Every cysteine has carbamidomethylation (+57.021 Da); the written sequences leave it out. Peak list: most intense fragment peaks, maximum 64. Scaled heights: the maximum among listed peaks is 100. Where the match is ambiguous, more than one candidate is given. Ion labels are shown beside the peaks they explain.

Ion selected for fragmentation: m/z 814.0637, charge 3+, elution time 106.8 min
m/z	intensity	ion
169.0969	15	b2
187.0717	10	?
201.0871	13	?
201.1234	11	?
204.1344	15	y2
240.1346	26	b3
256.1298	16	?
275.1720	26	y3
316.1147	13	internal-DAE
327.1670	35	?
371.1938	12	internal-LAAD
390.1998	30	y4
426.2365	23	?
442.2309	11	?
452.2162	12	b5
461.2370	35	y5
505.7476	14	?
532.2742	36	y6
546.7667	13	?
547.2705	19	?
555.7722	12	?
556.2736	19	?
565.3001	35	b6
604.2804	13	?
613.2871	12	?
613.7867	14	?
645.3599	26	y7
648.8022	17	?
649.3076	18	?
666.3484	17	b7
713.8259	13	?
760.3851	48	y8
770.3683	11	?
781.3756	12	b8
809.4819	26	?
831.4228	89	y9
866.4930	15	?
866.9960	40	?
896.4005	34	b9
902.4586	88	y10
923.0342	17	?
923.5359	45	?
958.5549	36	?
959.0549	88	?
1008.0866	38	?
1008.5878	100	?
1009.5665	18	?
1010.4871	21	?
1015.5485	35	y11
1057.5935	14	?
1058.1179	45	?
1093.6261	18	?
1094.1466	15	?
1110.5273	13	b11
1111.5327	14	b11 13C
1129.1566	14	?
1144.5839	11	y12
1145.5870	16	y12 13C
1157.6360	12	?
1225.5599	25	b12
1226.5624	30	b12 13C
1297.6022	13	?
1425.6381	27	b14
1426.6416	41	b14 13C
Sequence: PAAPDLTDDLTDAELAADLAADAGK
Est. probability: 0.99
Calculated mass: 2439.1653 Da; Bonds covered: 20 of 24; Protein match: 3'-phosphoadenosine 5'-phosphate phosphatase (cysQ, P9WKJ1); Species: Mycobacterium tuberculosis; Observed mass: 2439.169 Da; Specificity: one end was not made by the enzyme; Order taken from the database: P1-A2, P4-D5, L10-T11, G24-K25

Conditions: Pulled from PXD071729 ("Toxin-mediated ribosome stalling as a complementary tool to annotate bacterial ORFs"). The sample analysed here came from Mycobacterium tuberculosis H37Rv. Cultures induced with anhydrotetracycline 36 h, labelled with azidohomoalanine 12 h; newly synthesized proteins captured on alkyne click-chemistry resin, on-column trypsin digestion; label-free LC-MS/MS on Orbitrap Eclipse. The protease used was trypsin. Acquired on Orbitrap Eclipse.